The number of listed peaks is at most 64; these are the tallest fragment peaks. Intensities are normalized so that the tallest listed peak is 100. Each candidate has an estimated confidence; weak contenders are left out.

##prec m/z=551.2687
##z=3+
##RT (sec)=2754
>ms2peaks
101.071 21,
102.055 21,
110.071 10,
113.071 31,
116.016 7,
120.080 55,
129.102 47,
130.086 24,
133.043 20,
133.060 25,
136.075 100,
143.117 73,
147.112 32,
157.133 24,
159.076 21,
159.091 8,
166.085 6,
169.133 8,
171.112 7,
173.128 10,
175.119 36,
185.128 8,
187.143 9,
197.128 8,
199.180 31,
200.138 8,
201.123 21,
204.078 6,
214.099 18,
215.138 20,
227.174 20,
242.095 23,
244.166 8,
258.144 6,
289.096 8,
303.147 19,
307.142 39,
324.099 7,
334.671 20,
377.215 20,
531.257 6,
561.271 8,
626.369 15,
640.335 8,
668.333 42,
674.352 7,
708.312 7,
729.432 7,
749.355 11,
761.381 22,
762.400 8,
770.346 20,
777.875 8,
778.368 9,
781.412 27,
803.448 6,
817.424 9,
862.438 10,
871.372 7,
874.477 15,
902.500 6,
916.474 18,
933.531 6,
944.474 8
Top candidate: PGLRDEIYC[Carbamidomethyl]QIC[Carbamidomethyl]K [confident]
PTMs: carbamidomethylation on C9 and carbamidomethylation on C12
Formula: C70H114N20O22S2
Calculated monoisotopic mass: 1650.7858 Da
Error: -0.9 ppm
Bonds covered: 7 of 12
Protein: Unconventional myosin-VIIb (Myo7b, Q99MZ6)
Stretches of unproven order: L3-E6, C9-I11
Marked peaks: y1 = 147.112 | y2 = 307.142 | y5 = 708.312 | y6 = 871.372 | y11++ = 749.355 | y12++ = 777.875 | b6 = 668.333 | b6++ = 334.671 | b7 = 781.412 | b8 = 944.474 | y1-H2O = 129.102 | y1-NH3 = 130.086 | y4-NH3 = 531.257 | a6 = 640.335 | imm(Q) = 101.071 | imm(E) = 102.055 | imm(C(cam)) = 133.043 | imm(Y) = 136.075

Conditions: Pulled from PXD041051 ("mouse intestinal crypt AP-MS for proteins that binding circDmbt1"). Sample: Mus musculus. This study looks for mouse intestinal crypt proteins that bind the circular RNA circDmbt1. Crypt protein extracts were pulled down with a biotin-labelled circDmbt1 probe or a control probe and analysed by mass spectrometry. Recorded for this sample: material: intestinal crypt protein extract; treatment: control RNA probe pull-down; extract: biotin RNA probe pull-down eluate. The protease here was trypsin. The mass spectrometer used was Q Exactive, with HCD as the fragmentation method.